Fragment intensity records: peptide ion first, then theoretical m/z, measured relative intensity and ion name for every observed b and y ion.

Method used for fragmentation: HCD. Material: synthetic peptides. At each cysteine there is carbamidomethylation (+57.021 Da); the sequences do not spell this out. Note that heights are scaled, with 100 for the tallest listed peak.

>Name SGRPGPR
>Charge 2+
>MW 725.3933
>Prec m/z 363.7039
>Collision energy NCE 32
145.061 → 7 b2+
175.119 → 23 y1+
213.627 → 8 y4++
301.162 → 21 b3+
329.193 → 5 y3+
426.246 → 100 y4+
455.236 → 19 b5+

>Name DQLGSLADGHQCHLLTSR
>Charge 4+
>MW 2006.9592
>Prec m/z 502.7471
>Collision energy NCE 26
175.119 → 3 y1+
244.093 → 84 b2+
262.151 → 1 y2+
357.177 → 7 b3+
363.199 → 9 y3+
363.716 → 1 y6++
403.537 → 7 y10+++
414.198 → 1 b4+
441.879 → 5 y11+++
443.732 → 2 y7++
465.558 → 18 y12+++
476.283 → 16 y4+
503.253 → 88 y13+++
507.761 → 4 y8++
532.263 → 23 y14+++
551.271 → 100 y15+++
576.291 → 8 y9++
588.965 → 59 y16+++
604.801 → 28 y10++
662.315 → 45 y11++
697.833 → 75 y12++
754.375 → 16 y13++
797.891 → 12 y14++
826.402 → 22 y15++
886.456 → 3 y7+
1014.515 → 3 y8+

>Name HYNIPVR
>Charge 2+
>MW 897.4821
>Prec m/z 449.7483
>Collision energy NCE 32
175.119 → 20 y1+
274.187 → 1 y2+
301.130 → 38 b2+
313.158 → 1 b5++
371.240 → 20 y3+
381.219 → 1 y6++
415.172 → 6 b3+
484.324 → 11 y4+
528.257 → 10 b4+
598.367 → 82 y5+
625.309 → 1 b5+
724.378 → 2 b6+
761.430 → 100 y6+

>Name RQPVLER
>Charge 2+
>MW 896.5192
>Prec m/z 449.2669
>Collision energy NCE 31
175.119 → 100 y1+
241.148 → 4 b4++
285.167 → 14 b2+
304.162 → 4 y2+
362.211 → 3 b6++
481.288 → 17 b4+
516.314 → 4 y4+
594.372 → 22 b5+
613.367 → 38 y5+
723.415 → 47 b6+
741.425 → 25 y6+

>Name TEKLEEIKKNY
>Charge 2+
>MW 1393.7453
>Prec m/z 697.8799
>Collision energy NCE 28
182.081 → 19 y1+
231.098 → 28 b2+
296.124 → 25 y2+
359.193 → 18 b3+
424.219 → 32 y3+
472.277 → 30 b4+
550.322 → 23 b9++
552.314 → 32 y4+
582.835 → 100 y9++
601.319 → 23 b5+
607.343 → 47 b10++
647.356 → 12 y10++
665.398 → 13 y5+
730.362 → 17 b6+
794.441 → 25 y6+
843.446 → 31 b7+
923.483 → 55 y7+
971.541 → 21 b8+
1036.567 → 45 y8+
1099.636 → 27 b9+
1164.662 → 16 y9+